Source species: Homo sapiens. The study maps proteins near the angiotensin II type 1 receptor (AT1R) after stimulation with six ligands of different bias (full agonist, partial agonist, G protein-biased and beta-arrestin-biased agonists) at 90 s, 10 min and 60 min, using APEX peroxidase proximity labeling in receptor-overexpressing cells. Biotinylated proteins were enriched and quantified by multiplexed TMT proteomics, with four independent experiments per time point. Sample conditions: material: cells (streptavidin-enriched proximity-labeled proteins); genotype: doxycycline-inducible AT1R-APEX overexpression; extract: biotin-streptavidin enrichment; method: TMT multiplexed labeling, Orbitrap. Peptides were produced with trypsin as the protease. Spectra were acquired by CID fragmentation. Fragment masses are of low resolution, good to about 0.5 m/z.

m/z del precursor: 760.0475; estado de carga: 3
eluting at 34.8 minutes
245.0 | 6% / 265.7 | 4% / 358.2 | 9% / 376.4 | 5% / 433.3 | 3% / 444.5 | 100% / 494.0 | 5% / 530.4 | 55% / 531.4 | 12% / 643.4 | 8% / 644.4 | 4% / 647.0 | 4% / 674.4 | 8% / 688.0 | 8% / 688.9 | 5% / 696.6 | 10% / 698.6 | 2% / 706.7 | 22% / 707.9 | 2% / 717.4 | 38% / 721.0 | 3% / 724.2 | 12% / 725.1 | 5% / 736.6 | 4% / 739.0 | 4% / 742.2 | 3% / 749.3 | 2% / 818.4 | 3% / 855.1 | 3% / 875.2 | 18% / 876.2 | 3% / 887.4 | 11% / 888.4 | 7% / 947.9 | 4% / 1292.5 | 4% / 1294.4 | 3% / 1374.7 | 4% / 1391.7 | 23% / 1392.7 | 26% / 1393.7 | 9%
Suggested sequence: SSPLGQNDNSEYVPM[+15.9949]LPGK[+229.1629]
Estimated confidence: 0.90
Modified residues: oxidation on M15 and a TMT 6/10/11-plex tag on K19 | Molecular formula: C95[13C]4H157N24[15N]O34S | Theoretical neutral mass: 2277.1150 Da | Precursor error: +2.5 ppm | Share of listed intensity explained: 70% | Protein match: Insulin receptor substrate 4 (IRS4, O14654) | Neutral mass: 2277.121 Da | Order not shown by the fragments: S1-Q6, N7-Y12, P14-M15
Fragment annotation:
mz,ion
376.4,y1
433.3,y2
530.4,y3
265.7,y3(2+)
643.4,y4
887.4,y6
444.5,y6(2+)
494.0,y7(2+)
855.1,y13(2+)
1292.5,b12
647.0,b12(2+)
1391.7,b13
696.6,b13(2+)
818.4,b15(2+)
875.2,b16(2+)
358.2,y1-18
674.4,y10-18(2+)
1374.7,b13-17
531.4,y3 isotope
644.4,y4 isotope
888.4,y6 isotope
1392.7,b13 isotope